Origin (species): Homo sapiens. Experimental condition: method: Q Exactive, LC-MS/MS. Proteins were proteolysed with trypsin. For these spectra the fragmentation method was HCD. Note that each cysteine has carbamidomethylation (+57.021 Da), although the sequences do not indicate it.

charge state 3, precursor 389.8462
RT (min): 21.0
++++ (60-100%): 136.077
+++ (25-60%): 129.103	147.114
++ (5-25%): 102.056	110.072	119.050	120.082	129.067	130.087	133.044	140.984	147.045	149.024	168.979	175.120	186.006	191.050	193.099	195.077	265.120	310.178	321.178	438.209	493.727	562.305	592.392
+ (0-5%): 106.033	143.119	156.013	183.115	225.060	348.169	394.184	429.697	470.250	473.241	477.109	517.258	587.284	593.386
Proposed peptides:
1) YQ(+0.98)CKNYYK (confidence 99%)
PTMs: deamidation on Q2 | Theoretical neutral mass: 1166.5066 Da | Mass error: +8.7 ppm | Explained intensity: 52% | Protein's organism: Homo sapiens | Measured neutral mass: 1166.517 Da | Order not fixed by the main ion series: Y1-Q2, C3-K4
Labelled peaks: 147.11 [y1], 310.18 [y2], 473.24 [y3], 587.28 [y4], 438.21 [y6++], 129.10 [y1-H2O], 130.09 [y1-NH3], 429.70 [y6-NH3++], 265.12 [a2], 133.04 [imm. C(cam)], 136.08 [imm. Y]